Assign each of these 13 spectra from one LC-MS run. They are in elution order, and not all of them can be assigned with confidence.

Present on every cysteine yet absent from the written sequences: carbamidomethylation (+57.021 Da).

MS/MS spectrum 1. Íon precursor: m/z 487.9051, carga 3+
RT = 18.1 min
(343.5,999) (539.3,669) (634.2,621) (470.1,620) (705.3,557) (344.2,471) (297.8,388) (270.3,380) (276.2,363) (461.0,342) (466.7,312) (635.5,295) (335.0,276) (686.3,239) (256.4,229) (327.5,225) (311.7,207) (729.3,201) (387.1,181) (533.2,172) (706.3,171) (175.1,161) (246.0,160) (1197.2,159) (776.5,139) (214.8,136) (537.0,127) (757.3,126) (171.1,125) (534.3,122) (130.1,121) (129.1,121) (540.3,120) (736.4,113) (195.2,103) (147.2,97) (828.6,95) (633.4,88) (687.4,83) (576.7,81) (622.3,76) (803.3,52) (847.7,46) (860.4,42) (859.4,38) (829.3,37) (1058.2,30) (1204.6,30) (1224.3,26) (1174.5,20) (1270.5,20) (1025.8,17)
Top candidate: (+26)-IRDQM(ox)AATEQEK
Est. probability: 85%
Lower-ranked matches: something unlisted 15%
Ions assigned: y1 (147.2); y2 (276.2); y4 (533.2); y5 (634.2); y6 (705.3); y7 (776.5); b4 (539.3); b4++ (270.3); b5 (686.3); b5++ (343.5); b6 (757.3); y1-H2O (129.1); b4 isotope (540.3); b5 isotope (687.4); y6 isotope (706.3)

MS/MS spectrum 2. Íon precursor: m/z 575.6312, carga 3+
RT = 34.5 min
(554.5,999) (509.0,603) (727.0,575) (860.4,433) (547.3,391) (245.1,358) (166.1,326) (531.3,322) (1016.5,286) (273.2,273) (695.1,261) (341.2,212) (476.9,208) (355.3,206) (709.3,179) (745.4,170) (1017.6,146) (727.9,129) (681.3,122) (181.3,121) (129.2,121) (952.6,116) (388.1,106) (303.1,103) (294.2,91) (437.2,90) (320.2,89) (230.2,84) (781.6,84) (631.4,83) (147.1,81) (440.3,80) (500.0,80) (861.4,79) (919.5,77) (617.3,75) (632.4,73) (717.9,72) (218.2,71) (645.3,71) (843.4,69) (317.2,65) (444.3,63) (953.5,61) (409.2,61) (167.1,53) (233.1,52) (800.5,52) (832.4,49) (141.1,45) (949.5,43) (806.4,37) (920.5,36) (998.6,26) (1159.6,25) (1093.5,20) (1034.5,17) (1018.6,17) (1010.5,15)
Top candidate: (ac)-VMGNAGHPSSLKPIM(ox)K
Est. probability: 85%
Lower-ranked matches: something unlisted 15%
Ions assigned: y1 (147.1); y2 (294.2); y6 (745.4); y7 (832.4); y8 (919.5); y9 (1016.5); y9++ (509.0); y14++ (727.0); b2 (273.2); b4 (444.3); b7 (709.3); b7++ (355.3); b8 (806.4); b11 (1093.5); b11++ (547.3); b13+++ (440.3); y1-H2O (129.2); y9-H2O (998.6); y9-H2O++ (500.0); y14-H2O++ (717.9); a2 (245.1); a7 (681.3); y8 isotope (920.5); y9 isotope (1017.6)

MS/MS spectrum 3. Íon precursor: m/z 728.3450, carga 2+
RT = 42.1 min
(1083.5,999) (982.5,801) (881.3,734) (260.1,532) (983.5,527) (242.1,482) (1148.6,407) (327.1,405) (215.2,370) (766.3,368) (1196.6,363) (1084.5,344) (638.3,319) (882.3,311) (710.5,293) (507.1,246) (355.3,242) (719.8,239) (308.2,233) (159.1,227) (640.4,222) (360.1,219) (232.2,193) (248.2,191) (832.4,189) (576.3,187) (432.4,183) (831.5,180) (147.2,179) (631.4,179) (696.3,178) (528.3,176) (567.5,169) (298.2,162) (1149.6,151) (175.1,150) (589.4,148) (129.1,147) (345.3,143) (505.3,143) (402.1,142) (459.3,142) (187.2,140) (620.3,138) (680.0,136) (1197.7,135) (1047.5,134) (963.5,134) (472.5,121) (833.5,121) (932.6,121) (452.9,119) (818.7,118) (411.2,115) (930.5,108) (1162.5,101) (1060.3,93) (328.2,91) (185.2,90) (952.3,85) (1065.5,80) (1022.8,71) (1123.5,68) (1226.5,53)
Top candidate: TGTLTTN(deam)QMCVTK
Est. probability: 90%
Lower-ranked matches: TGTLTTNQ(deam)MCVTK 5%
Ions assigned for the leading candidate: y1 (147.2); y2 (248.2); y4 (507.1); y5 (638.3); y6 (766.3); y7 (881.3); y8 (982.5); y9 (1083.5); y10 (1196.6); b2 (159.1); b3 (260.1); y1-H2O (129.1); y5-H2O (620.3); y9-H2O (1065.5); b3-H2O (242.1); b4-H2O (355.3); a3 (232.2); a4 (345.3); y7 isotope (882.3); y8 isotope (983.5); y9 isotope (1084.5); y10 isotope (1197.7)

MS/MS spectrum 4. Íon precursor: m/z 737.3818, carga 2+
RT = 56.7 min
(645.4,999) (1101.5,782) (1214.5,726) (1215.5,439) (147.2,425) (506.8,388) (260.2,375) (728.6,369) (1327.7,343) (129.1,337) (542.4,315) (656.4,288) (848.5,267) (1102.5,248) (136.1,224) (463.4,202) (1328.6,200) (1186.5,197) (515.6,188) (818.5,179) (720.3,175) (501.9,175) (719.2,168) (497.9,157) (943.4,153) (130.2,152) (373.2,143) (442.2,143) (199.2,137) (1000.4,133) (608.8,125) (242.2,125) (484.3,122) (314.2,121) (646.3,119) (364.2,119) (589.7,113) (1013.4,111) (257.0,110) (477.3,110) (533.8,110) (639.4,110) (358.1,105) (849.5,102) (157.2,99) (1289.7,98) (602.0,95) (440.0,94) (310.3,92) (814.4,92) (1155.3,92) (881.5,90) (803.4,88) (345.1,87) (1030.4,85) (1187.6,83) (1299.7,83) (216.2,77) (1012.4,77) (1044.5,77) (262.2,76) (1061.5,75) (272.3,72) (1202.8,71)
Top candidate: (ac)-RDVAGDASESALLK
Est. probability: 25%
Lower-ranked matches: something unlisted 75%
Ions assigned: y1 (147.2); y2 (260.2); y3 (373.2); y8 (818.5); y11 (1061.5); b1 (199.2); b2 (314.2); b4 (484.3); b6 (656.4); b7++ (364.2); b8 (814.4); b9 (943.4); b10 (1030.4); b11 (1101.5); b12 (1214.5); b13 (1327.7); y1-H2O (129.1); y2-H2O (242.2); y11-NH3 (1044.5); b6-NH3 (639.4); b10-H2O (1012.4); b10-NH3 (1013.4); a13 (1299.7); parent-H2O++ (728.6); b11 isotope (1102.5); b12 isotope (1215.5); b13 isotope (1328.6)

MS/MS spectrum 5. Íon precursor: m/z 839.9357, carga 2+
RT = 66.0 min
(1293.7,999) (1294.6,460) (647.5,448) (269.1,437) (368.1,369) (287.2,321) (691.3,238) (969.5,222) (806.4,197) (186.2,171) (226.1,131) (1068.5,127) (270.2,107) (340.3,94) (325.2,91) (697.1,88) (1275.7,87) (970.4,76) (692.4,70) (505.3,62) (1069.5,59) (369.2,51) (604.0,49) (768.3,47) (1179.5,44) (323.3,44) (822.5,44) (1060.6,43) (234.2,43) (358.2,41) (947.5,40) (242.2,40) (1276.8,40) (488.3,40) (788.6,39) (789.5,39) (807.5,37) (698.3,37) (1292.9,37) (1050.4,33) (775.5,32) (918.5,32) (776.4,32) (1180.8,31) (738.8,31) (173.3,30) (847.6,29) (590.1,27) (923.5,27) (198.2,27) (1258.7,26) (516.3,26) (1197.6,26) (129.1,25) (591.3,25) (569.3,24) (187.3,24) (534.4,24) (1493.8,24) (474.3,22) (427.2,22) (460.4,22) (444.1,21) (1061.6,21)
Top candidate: GQTVPQVYN(deam)SVSALSK
Est. probability: 99%
Ions assigned: y2 (234.2); y5 (505.3); y7 (691.3); y8 (806.4); y9 (969.5); y10 (1068.5); y12 (1293.7); y12++ (647.5); y13++ (697.1); y14 (1493.8); b2 (186.2); b3 (287.2); y1-H2O (129.1); y5-NH3 (488.3); y10-H2O (1050.4); y11-NH3 (1179.5); y12-H2O (1275.7); b3-H2O (269.1); b4-H2O (368.1); a4 (358.2); y8 isotope (807.5); y10 isotope (1069.5); y12-H2O isotope (1276.8); y12 isotope (1294.6)

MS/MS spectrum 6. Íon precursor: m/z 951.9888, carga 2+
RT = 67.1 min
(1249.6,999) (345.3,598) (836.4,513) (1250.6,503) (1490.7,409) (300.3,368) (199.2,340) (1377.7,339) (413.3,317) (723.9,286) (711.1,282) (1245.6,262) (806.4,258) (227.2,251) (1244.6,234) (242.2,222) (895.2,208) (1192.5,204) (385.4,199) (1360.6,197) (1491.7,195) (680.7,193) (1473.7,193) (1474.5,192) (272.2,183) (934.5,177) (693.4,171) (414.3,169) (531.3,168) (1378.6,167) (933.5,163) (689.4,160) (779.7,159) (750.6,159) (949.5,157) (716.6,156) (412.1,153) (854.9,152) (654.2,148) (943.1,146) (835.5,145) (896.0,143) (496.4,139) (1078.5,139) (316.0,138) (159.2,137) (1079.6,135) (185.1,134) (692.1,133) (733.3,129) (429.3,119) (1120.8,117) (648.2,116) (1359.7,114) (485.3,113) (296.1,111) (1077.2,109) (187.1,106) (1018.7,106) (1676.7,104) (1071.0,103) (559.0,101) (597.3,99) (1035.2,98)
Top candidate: ILN(deam)ALQGNEISTSTDPTK
Est. probability: 95%
Ions assigned: y3 (345.3); y6 (648.2); y8 (836.4); y9 (949.5); y10 (1078.5); y11 (1192.5); y12 (1249.6); y13 (1377.7); y13++ (689.4); y14 (1490.7); y16 (1676.7); b2 (227.2); b4 (413.3); b6 (654.2); y13-H2O (1359.7); y13-NH3 (1360.6); y14-NH3 (1473.7); b7-H2O (693.4); a2 (199.2); a4 (385.4); parent-H2O++ (943.1); y12 isotope (1250.6); y13 isotope (1378.6); y14 isotope (1491.7)

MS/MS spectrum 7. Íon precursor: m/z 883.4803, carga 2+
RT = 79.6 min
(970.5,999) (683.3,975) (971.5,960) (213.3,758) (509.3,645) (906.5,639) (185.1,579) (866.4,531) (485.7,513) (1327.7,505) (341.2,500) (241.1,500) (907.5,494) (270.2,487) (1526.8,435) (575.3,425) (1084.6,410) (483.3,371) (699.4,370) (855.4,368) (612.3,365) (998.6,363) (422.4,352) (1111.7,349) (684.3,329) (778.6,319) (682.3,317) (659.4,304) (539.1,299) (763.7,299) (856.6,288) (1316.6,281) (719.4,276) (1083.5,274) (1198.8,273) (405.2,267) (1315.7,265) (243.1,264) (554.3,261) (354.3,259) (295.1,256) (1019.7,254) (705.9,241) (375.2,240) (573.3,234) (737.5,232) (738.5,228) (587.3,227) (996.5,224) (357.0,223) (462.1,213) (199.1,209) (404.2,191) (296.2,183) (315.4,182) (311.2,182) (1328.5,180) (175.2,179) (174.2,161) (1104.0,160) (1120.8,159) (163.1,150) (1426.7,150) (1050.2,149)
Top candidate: (+26)-TIIEEAIPM(ox)ATGPKPR
Est. probability: 85%
Lower-ranked matches: something unlisted 15%
Ions assigned: y1 (175.2); y5 (554.3); y9 (970.5); y9++ (485.7); y10 (1083.5); y14++ (763.7); b2 (241.1); b3 (354.3); b4 (483.3); b5 (612.3); b6 (683.3); b10 (1111.7); a2 (213.3); b6 isotope (684.3)

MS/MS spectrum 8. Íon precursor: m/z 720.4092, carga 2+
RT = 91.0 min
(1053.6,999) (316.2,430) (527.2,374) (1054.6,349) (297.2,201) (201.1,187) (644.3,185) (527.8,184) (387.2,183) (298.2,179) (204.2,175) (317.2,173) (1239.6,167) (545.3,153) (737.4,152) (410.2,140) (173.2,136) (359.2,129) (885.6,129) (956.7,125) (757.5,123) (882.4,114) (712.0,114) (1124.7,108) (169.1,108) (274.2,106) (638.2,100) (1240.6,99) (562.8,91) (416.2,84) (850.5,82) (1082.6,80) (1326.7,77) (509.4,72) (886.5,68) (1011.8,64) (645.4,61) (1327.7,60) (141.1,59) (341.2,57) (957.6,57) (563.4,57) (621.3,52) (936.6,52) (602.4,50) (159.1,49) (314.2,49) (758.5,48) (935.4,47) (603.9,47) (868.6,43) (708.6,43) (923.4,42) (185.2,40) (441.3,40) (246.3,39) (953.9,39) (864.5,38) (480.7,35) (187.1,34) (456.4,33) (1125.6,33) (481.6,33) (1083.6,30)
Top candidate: none found

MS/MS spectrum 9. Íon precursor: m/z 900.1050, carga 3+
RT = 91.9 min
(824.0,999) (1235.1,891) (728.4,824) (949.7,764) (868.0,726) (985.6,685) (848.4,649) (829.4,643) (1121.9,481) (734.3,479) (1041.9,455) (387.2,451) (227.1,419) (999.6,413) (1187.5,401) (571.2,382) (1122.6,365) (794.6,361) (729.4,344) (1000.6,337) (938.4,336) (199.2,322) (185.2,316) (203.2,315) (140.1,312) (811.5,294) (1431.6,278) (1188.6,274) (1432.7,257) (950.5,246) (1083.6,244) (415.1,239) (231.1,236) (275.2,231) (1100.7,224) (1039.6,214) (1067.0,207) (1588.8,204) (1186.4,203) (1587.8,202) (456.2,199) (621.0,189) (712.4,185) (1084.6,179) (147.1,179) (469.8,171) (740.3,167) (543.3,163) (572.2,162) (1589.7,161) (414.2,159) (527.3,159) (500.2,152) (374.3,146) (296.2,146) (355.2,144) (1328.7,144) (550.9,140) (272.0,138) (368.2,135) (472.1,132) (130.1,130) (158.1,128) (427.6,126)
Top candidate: ETPECLAYFGVS(fo)ESTGLTPEQVKK
Est. probability: 75%
Lower-ranked matches: ETPECLAYFGVSES(fo)TGLTPEQVKK 10%; something unlisted 15%
Ions assigned for the leading candidate: y1 (147.1); y2 (275.2); y3 (374.3); y6 (728.4); y7 (829.4); y7++ (415.1); y9 (999.6); y9++ (500.2); y10 (1100.7); y10++ (550.9); y11 (1187.5); y13 (1431.6); y15 (1587.8); y15++ (794.6); y16++ (868.0); y17++ (949.7); y19++ (1041.9); y20++ (1121.9); y21++ (1186.4); y22++ (1235.1); b2 (231.1); y1-NH3 (130.1); y7-H2O (811.5); a2 (203.2); y8++ or y13-H2O+++ (472.1); y10-NH3 or a9 (1083.6); y6 isotope (729.4); y11 isotope (1188.6); y13 isotope (1432.7); y15 isotope (1588.8)

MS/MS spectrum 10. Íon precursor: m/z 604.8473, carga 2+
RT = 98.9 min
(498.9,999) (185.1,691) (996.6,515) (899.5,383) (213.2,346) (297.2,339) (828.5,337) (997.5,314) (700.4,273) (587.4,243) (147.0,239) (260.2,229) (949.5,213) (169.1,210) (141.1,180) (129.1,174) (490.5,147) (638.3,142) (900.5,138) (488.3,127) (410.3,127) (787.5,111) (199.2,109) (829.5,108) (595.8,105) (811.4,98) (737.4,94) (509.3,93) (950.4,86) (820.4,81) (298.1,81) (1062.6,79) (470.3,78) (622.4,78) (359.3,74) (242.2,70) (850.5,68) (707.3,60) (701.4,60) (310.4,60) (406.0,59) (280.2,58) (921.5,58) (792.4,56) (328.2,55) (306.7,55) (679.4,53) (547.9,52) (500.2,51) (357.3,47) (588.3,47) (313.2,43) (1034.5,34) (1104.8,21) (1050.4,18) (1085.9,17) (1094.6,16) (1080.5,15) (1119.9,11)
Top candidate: (+26)-DAPAQIVEVLK
Est. probability: 85%
Lower-ranked matches: something unlisted 15%
Ions assigned: y1 (147.0); y2 (260.2); y3 (359.3); y4 (488.3); y5 (587.4); y6 (700.4); y7 (828.5); y8 (899.5); y9 (996.6); y9++ (498.9); b2 (213.2); b5 (509.3); b6 (622.4); b8 (850.5); b9 (949.5); b10 (1062.6); y1-H2O (129.1); y2-H2O (242.2); y4-H2O (470.3); y7-NH3 (811.4); a2 (185.1); a9 (921.5); a10 (1034.5); parent-H2O++ (595.8); y5 isotope (588.3); y6 isotope (701.4); y7 isotope (829.5); y8 isotope (900.5); b9 isotope (950.4); y9 isotope (997.5)

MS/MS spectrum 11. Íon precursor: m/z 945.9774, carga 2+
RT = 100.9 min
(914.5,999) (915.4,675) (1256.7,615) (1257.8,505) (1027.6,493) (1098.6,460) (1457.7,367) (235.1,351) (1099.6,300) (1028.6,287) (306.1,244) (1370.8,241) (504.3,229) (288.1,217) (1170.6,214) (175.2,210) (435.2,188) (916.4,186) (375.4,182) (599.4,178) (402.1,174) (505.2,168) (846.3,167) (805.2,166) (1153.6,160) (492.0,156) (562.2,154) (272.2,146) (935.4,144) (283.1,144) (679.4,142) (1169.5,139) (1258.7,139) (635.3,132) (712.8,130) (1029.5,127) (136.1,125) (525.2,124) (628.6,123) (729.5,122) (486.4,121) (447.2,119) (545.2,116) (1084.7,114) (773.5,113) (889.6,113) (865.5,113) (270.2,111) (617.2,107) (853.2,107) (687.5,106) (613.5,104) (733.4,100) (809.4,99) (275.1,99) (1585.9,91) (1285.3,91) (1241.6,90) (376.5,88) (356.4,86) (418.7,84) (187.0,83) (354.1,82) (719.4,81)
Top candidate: M(ox)SAESLSAALPEALEISR
Est. probability: 99%
Ions assigned: y1 (175.2); y3 (375.4); y4 (504.3); y8 (914.5); y9 (1027.6); y10 (1098.6); y12 (1256.7); y15 (1585.9); b2 (235.1); b3 (306.1); b4 (435.2); b6 (635.3); y4-H2O (486.4); y5-H2O (599.4); b3-H2O (288.1); b9-H2O (846.3); y8 isotope (915.4); y9 isotope (1028.6); y10 isotope (1099.6); y12 isotope (1257.8)

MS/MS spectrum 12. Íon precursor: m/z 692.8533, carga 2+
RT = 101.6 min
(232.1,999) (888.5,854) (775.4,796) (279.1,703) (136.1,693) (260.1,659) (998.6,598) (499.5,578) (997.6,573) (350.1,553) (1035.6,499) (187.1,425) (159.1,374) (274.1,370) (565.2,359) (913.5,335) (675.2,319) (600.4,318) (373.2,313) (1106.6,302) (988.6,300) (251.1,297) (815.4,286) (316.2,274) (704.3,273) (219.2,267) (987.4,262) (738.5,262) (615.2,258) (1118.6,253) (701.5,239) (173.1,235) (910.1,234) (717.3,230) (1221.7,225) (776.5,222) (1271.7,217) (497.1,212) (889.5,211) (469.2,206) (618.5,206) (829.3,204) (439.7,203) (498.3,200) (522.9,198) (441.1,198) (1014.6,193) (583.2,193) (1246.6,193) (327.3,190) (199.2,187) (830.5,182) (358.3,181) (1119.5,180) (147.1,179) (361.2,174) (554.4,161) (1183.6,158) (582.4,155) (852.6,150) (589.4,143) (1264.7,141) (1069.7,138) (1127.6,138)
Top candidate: YDAFLAS(fo)ESLIK
Est. probability: 70%
Lower-ranked matches: YDAFLASES(fo)LIK 20%
Ions assigned for the leading candidate: y1 (147.1); y2 (260.1); y3 (373.2); y5 (589.4); y6 (704.3); y7 (775.4); y8 (888.5); y9 (1035.6); y10 (1106.6); y11 (1221.7); b2 (279.1); b3 (350.1); b4 (497.1); a2 (251.1); a4 (469.2); y7 isotope (776.5); y8 isotope (889.5)

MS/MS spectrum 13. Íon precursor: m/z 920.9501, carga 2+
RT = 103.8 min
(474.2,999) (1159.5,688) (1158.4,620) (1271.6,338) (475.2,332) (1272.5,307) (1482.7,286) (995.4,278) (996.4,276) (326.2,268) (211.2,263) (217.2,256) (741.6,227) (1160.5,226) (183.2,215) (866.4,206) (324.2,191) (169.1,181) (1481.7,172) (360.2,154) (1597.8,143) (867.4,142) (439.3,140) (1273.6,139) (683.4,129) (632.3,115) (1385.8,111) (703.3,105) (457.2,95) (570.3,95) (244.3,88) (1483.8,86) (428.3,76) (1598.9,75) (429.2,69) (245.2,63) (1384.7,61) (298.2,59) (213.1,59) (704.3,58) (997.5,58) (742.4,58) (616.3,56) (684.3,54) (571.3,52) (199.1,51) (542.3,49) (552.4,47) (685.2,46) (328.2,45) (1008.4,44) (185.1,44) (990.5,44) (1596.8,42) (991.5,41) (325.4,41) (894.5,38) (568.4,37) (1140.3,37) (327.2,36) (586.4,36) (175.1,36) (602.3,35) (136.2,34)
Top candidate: LMDPLLYEYAGTW(ox)PR
Est. probability: 65%
Lower-ranked matches: LMDPLLYEYAGTWP(ox)R 10%; something unlisted 25%
Ions assigned for the leading candidate: y1 (175.1); y3 (474.2); y5 (632.3); y6 (703.3); y7 (866.4); y8 (995.4); y9 (1158.4); y10 (1271.6); y11 (1384.7); y12 (1481.7); y12++ (741.6); y13 (1596.8); b3 (360.2); b4 (457.2); b5 (570.3); b6 (683.4); a2 (217.2); a5 (542.3); imm. Y (136.2); y3 isotope (475.2); b6 isotope (684.3); y6 isotope (704.3); y7 isotope (867.4); y10 isotope (1272.5)

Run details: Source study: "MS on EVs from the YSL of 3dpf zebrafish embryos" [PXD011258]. Sample origin: Danio rerio. Sample details: material: extracellular vesicles. Proteolytic enzyme: trypsin. MS/MS on LTQ Orbitrap, fragmentation by HCD. Fragment tolerance: 0.5 m/z.